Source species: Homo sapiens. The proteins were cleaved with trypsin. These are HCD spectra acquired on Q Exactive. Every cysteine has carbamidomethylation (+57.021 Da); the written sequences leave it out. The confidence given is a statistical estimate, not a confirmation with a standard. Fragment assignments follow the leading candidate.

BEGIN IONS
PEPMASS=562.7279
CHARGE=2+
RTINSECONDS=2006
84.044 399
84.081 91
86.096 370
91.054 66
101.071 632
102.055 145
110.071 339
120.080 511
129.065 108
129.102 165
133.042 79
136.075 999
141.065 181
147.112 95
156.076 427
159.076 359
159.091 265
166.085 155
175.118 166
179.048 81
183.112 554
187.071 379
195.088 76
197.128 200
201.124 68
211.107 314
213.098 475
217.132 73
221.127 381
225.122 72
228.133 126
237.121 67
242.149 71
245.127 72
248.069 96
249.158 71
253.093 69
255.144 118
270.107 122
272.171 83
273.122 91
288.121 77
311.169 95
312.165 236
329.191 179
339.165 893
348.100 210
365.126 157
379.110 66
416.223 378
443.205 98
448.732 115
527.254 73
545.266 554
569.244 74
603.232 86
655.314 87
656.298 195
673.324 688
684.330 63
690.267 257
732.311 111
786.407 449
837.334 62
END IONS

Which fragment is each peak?
156.076 [y1 +H], 213.098 [y2 +G], 312.165 [y3 +V], 443.205 [y4 +M], 603.232 [y5 +C], 690.267 [y6 +S], 837.334 [y7 +F], 187.071 [b2 +GE], 288.121 [b3 +T], 195.088 [y2-H2O], 270.107 [b3-H2O], 159.076 [a2], 379.110 [int(SCM)], 84.044 [immonium E-H2O], 102.055 [immonium E], 110.071 [immonium H], 120.080 [immonium F], 133.042 [immonium C(cam)]

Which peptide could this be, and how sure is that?
GETFSCMVGH 99%